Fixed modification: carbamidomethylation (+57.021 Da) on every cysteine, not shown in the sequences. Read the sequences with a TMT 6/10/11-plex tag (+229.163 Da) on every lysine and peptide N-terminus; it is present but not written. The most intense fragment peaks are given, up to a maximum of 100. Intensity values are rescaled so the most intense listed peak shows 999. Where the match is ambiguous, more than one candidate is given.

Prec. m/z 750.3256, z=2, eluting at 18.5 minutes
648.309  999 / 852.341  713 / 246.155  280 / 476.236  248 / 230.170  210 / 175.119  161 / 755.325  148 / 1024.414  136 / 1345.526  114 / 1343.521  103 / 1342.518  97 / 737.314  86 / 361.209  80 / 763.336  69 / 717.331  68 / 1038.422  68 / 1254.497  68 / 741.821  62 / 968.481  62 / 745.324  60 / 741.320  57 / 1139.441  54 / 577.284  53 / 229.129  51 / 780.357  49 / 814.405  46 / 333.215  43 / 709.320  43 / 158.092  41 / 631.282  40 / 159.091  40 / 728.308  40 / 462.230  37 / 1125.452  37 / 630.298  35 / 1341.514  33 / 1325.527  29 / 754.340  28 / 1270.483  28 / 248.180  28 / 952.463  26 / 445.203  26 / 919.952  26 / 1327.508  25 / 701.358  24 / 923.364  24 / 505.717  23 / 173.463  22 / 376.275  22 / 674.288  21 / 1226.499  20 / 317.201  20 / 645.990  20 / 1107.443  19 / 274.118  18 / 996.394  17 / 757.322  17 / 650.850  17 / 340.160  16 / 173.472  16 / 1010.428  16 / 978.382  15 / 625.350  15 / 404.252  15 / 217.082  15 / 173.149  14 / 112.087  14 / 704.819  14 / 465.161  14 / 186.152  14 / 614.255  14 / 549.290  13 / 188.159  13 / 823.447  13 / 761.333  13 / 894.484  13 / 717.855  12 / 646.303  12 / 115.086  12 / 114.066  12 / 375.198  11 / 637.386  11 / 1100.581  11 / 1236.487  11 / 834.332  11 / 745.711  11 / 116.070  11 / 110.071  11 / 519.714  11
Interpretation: MDTCN(+0.98)WSEAR
Estimated confidence: almost certain, 99%
Modified residues: deamidation on N5; Calculated monoisotopic mass: 1498.6384 Da; Mass error: -1.1 ppm; Bonds covered: 9 of 9; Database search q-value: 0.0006; From protein: Elongation factor 1-alpha (CTHT_0012210, G0S136); Neutral mass: 1498.637 Da; Residues whose order the peaks leave open: none
Assignments: 112.087 (R-NH3 immonium), 158.092 (y1-NH3), 159.091 (W immonium), 175.119 (y1), 217.082 (DT internal), 229.129 (y2-NH3), 230.170 (intact tag), 246.155 (y2), 274.118 (WS internal), 333.215 (a1), 361.209 (b1), 375.198 (y3), 445.203 (y4-NH3), 462.230 (y4), 476.236 (b2), 549.290 (a3), 577.284 (b3), 630.298 (y5-H2O), 631.282 (y5-NH3), 648.309 (y5), 709.320 (a4), 737.314 (b4), 741.320 (prec-H2O^2), 741.821 (prec-H2O^2 13C), 745.324 (y6-H2O), 763.336 (y6), 834.332 (b5-H2O), 852.341 (b5), 923.364 (y7), 1010.428 (a6), 1024.414 (y8), 1038.422 (b6), 1107.443 (b7-H2O), 1125.452 (b7), 1139.441 (y9), 1226.499 (a8), 1236.487 (b8-H2O), 1254.497 (b8), 1325.527 (b9)

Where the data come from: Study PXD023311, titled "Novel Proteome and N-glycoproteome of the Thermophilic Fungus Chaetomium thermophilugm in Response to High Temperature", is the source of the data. The sample analysed here came from Thermochaetoides thermophila. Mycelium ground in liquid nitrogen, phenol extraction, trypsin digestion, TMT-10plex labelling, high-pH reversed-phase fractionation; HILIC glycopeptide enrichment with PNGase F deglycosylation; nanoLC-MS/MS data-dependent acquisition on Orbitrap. The sample: strain: CGMCC 3.17990; material: mycelium; medium: CCM medium; time: 3 days growth; temperature: 30, 50 and 55 °C mixed in one TMT set; fraction: 2. Digestion: trypsin. Instrument: Q Exactive Plus; fragmentation: HCD.